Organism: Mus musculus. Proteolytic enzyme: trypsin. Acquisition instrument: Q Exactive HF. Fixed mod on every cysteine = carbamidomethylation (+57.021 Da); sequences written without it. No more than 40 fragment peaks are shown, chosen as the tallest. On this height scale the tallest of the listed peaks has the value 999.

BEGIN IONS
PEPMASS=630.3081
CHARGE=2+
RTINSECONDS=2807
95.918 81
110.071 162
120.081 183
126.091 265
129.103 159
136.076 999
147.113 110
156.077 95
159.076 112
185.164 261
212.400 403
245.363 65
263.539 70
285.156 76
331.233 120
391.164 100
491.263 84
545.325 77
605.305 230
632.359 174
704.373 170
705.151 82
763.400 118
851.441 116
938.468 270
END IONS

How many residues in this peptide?
Number of residues: 10.

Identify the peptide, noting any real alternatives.
TGYSFVNCK[+56.0262]K
Confidence: probable

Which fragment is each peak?
ion	m/z
Y immonium	136.076
y7	938.468
y4	605.305
F immonium	120.081
y5	704.373
y1-H2O	129.103
y2	331.233
y6	851.441
b2	159.076
y1	147.113
b4-H2O	391.164
y3	491.263

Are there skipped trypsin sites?
Count: 0.

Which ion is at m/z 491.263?
Peak m/z 491.263 -> y3: the last 3 residues (CKK), charge 1+.